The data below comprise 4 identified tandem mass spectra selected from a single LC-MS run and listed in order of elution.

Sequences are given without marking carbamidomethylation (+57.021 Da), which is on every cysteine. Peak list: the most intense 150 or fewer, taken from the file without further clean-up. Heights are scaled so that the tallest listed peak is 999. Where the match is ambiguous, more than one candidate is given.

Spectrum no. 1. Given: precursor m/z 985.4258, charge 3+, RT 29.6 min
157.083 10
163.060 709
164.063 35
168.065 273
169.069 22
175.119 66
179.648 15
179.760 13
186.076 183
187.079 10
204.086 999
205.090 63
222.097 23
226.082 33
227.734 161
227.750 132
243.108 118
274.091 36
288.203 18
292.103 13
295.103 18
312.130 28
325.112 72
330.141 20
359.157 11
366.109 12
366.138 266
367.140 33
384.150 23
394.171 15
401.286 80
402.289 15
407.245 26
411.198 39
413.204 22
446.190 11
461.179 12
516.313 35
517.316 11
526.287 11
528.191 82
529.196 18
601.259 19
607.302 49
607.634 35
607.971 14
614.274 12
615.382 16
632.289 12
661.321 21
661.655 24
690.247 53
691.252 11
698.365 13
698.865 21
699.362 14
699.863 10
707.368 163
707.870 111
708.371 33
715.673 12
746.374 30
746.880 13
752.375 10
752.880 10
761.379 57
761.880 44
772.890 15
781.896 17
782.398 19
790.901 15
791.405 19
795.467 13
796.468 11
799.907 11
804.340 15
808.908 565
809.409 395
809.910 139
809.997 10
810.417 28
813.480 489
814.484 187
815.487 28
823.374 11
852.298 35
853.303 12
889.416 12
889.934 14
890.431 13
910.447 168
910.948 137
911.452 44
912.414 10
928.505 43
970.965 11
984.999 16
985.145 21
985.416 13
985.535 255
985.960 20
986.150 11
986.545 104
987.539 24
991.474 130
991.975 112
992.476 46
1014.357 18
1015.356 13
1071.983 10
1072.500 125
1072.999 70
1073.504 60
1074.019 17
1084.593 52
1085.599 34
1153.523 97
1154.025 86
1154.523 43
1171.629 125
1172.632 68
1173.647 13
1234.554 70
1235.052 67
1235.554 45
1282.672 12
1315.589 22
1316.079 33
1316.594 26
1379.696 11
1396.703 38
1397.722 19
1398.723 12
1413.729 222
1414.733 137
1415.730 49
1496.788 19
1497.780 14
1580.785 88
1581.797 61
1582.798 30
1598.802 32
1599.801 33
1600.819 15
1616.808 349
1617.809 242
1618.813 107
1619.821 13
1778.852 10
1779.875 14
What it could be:
1. NQSVGDPTVDLIR with an N-glycan of about 1541 Da, composition not settled: good, 90%
What each peak is: y1 +R at 175.119 | y2 +I at 288.203 | y3 +L at 401.286 | y4 +D at 516.313 | y5 +V at 615.382 | y7 +PT at 813.480 | y7++ at 407.245 | y8 +D at 928.505 | y10 +VG at 1084.593 | y11 +S at 1171.629 | b2 +NQ at 243.108 | b3 +S at 330.141 | b6 +VGD at 601.259 | y7-H2O at 795.467 | y12-NH3 at 1282.672 | b2-NH3 at 226.082 | b3-H2O at 312.130 | b4-H2O at 411.198 | oxonium HexNAc-2H2O at 168.065 | oxonium HexNAc-H2O at 186.076 | oxonium HexNAc at 204.086 | oxonium HexHexNAc at 366.138 | oxonium Hex2HexNAc at 528.191 | Y2+++ at 607.302 | Y3+++ at 661.321 | Y0++ at 707.368 | Y1++ at 808.908 | Y2++ at 910.447 | Y3++ at 991.474 | Y4++ at 1072.500 | Y5++ at 1153.523 | Y0 at 1413.729 | Y1 at 1616.808 | int SVGD at 359.157 | int DPTV at 413.204 | int PTVDL at 526.287 | oxonium HexNAc-2H2O M+1 at 169.069 | oxonium HexNAc-H2O M+1 at 187.079 | oxonium HexNAc M+1 at 205.090 | oxonium HexHexNAc M+1 at 367.140 | y3 M+1 at 402.289 | y4 M+1 at 517.316 | oxonium Hex2HexNAc M+1 at 529.196 | Y2+++ M+1 at 607.634 | Y2+++ M+2 at 607.971 | Y3+++ M+1 at 661.655 | Y0++ M+1 at 707.870 | Y0++ M+2 at 708.371 | y7-H2O M+1 at 796.468 | Y1++ M+1 at 809.409 | Y1++ M+2 at 809.910 | Y1++ M+3 at 810.417 | y7 M+1 at 814.484 | y7 M+2 at 815.487 | Y2++ M+1 at 910.948 | Y2++ M+2 at 911.452 | Y3++ M+1 at 991.975 | Y3++ M+2 at 992.476 | Y4++ M+1 at 1072.999 | Y4++ M+2 at 1073.504 | y10 M+1 at 1085.599 | Y5++ M+1 at 1154.025 | Y5++ M+2 at 1154.523 | y11 M+1 at 1172.632 | Y0 M+1 at 1414.733 | Y0 M+2 at 1415.730 | Y1 M+1 at 1617.809 | Y1 M+2 at 1618.813 | Y1 M+3 at 1619.821

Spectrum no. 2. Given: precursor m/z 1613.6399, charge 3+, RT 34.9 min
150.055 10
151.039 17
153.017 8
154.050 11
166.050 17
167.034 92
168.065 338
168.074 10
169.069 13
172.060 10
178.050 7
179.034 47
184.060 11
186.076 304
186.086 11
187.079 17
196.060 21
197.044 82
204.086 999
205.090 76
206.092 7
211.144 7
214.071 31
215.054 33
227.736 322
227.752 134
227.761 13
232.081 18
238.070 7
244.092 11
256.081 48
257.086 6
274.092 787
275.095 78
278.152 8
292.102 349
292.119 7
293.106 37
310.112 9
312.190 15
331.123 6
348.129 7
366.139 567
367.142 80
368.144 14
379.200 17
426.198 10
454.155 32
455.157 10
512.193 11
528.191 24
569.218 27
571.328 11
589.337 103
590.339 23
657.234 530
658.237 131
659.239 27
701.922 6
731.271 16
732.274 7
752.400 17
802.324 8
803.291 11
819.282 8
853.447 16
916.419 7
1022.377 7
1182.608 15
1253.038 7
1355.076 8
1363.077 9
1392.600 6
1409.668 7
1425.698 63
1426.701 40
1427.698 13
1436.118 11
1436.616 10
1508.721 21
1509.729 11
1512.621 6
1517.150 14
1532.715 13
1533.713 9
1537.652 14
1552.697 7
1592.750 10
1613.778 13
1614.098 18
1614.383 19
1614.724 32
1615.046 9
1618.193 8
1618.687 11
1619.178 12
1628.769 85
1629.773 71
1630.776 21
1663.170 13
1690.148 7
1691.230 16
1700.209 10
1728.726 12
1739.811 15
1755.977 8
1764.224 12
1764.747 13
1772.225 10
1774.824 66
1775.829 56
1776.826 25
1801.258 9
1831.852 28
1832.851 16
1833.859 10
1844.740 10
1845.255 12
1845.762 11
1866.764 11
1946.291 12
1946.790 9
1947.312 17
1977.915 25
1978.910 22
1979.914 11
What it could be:
1. N[+3413.2167]ESLETYPLTMK: good, 90%
Theoretical neutral mass: 4837.9024 Da
Intensity explained: 76%
Bond coverage: 5 of 11
Order not shown by the fragments: N1-E2, S3-E5, P8-L9, T10-K12
What each peak is: y3 +TMK at 379.200 | y5 +PL at 589.337 | y6 +Y at 752.400 | y7 +T at 853.447 | y10 +SLE at 1182.608 | b2 +NE at 244.092 | y5-H2O at 571.328 | b4-H2O at 426.198 | oxonium HexNAc-2H2O at 168.065 | oxonium HexNAc-H2O at 186.076 | oxonium HexNAc at 204.086 | oxonium NeuAc-H2O at 274.092 | oxonium NeuAc at 292.102 | oxonium HexHexNAc at 366.139 | oxonium HexHexNAcFuc at 512.193 | oxonium Hex2HexNAc at 528.191 | oxonium HexHexNAcNeuAc at 657.234 | Y0 at 1425.698 | Y1 at 1628.769 | Y1+Fuc at 1774.824 | Y2 at 1831.852 | Y2+Fuc at 1977.915 | int PL at 211.144 | int PLT at 312.190 | oxonium HexNAc-2H2O M+1 at 169.069 | oxonium HexNAc-H2O M+1 at 187.079 | oxonium HexNAc M+1 at 205.090 | oxonium HexNAc M+2 at 206.092 | oxonium NeuAc-H2O M+1 at 275.095 | oxonium NeuAc M+1 at 293.106 | oxonium HexHexNAc M+1 at 367.142 | oxonium HexHexNAc M+2 at 368.144 | y5 M+1 at 590.339 | oxonium HexHexNAcNeuAc M+1 at 658.237 | oxonium HexHexNAcNeuAc M+2 at 659.239 | Y0 M+1 at 1426.701 | Y0 M+2 at 1427.698 | Y1 M+1 at 1629.773 | Y1 M+2 at 1630.776 | Y1+Fuc M+1 at 1775.829 | Y1+Fuc M+2 at 1776.826 | Y2 M+1 at 1832.851 | Y2 M+2 at 1833.859 | Y2+Fuc M+1 at 1978.910 | Y2+Fuc M+2 at 1979.914

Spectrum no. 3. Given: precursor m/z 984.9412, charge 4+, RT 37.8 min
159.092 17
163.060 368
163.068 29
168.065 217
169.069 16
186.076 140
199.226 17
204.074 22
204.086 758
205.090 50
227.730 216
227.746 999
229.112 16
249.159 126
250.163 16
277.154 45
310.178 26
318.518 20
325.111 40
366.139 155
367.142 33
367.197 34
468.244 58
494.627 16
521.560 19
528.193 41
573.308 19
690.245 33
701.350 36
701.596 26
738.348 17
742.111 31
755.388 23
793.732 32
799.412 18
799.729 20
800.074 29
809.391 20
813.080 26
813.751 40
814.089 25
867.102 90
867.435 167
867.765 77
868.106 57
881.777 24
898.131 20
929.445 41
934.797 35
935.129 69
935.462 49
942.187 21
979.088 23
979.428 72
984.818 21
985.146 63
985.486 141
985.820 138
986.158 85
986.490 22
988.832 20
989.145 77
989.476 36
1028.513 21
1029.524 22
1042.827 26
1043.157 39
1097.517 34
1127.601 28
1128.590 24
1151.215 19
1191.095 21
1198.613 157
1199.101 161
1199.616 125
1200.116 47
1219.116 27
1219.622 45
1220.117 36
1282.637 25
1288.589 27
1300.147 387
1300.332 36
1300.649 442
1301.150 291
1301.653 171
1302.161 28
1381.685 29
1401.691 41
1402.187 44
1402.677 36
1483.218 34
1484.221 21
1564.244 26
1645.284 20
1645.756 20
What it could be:
1. YIITWDHVVALSN[+1540.5285]ESTVTGYK: good, 90%
Theoretical neutral mass: 3935.7345 Da
Intensity explained: 55%
Bond coverage: 9 of 20
Order not shown by the fragments: Y1-I2, I3-H7, L11-E14, S15-V17, Y20-K21
What each peak is: y2 +YK at 310.178 | y3 +G at 367.197 | y4 +T at 468.244 | y7 +STV at 755.388 | b2 +YI at 277.154 | b7 at 929.445 | b8 +V at 1028.513 | b9 +V at 1127.601 | b10 +A at 1198.613 | a2 at 249.159 | oxonium HexNAc-2H2O at 168.065 | oxonium HexNAc-H2O at 186.076 | oxonium HexNAc at 204.086 | oxonium HexHexNAc at 366.139 | oxonium Hex2HexNAc at 528.193 | Y2++++ at 701.350 | Y0+++ at 799.412 | Y1+++ at 867.102 | Y2+++ at 934.797 | Y3+++ at 988.832 | Y4+++ at 1042.827 | Y1++ at 1300.147 | Y2++ at 1401.691 | imm W at 159.092 | oxonium HexNAc-2H2O M+1 at 169.069 | oxonium HexNAc M+1 at 205.090 | a2 M+1 at 250.163 | oxonium HexHexNAc M+1 at 367.142 | Y2++++ M+1 at 701.596 | Y1+++ M+1 at 867.435 | Y1+++ M+2 at 867.765 | Y1+++ M+3 at 868.106 | Y2+++ M+1 at 935.129 | Y2+++ M+2 at 935.462 | b8 M+1 at 1029.524 | Y4+++ M+1 at 1043.157 | b10 M+1 at 1199.616 | Y1++ M+1 at 1300.649 | Y1++ M+2 at 1301.150 | Y1++ M+3 at 1301.653 | Y2++ M+1 at 1402.187 | Y2++ M+2 at 1402.677

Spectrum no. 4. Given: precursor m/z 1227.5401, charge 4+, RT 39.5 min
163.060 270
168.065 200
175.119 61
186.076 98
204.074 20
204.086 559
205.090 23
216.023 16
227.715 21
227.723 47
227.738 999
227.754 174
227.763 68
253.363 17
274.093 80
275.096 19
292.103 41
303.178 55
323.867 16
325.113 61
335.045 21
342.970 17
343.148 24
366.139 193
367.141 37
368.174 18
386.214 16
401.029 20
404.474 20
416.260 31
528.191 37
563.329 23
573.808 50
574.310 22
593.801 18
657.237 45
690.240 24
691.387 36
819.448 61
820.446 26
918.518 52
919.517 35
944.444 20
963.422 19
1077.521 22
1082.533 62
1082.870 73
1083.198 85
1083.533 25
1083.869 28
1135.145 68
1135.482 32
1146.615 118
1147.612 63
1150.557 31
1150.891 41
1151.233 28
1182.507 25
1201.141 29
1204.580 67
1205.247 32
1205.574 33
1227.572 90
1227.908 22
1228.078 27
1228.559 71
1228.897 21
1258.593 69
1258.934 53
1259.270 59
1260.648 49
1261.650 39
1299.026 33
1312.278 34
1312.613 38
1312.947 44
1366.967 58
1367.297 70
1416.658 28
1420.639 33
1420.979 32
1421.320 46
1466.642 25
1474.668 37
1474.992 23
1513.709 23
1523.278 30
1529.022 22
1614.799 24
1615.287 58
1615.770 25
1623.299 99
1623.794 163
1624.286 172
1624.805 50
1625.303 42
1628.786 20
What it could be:
1. VMHGGANITGFQIVNNENPMVQQFIQR plus an N-glycan near 1865 Da; its composition is open: good, 90%
What each peak is: y1 +R at 175.119 | y2 +Q at 303.178 | y3 +I at 416.260 | y4 +F at 563.329 | y5 +Q at 691.387 | y6 +Q at 819.448 | y7 +V at 918.518 | y9 +PM at 1146.615 | y9++ at 573.808 | y10 +N at 1260.648 | b3 +VMH at 368.174 | oxonium HexNAc-2H2O at 168.065 | oxonium HexNAc-H2O at 186.076 | oxonium HexNAc at 204.086 | oxonium HexHexNAc at 366.139 | oxonium Hex2HexNAc at 528.191 | Y1+++ at 1082.533 | Y5+++ at 1312.278 | Y1++ at 1623.299 | oxonium HexNAc M+1 at 205.090 | oxonium HexHexNAc M+1 at 367.141 | y9++ M+1 at 574.310 | y6 M+1 at 820.446 | y7 M+1 at 919.517 | Y1+++ M+1 at 1082.870 | Y1+++ M+2 at 1083.198 | Y1+++ M+3 at 1083.533 | y9 M+1 at 1147.612 | y10 M+1 at 1261.650 | Y5+++ M+1 at 1312.613 | Y5+++ M+2 at 1312.947 | Y1++ M+1 at 1623.794 | Y1++ M+2 at 1624.286

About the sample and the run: Peptides were generated by digestion with trypsin. MS2 fragmentation method: HCD.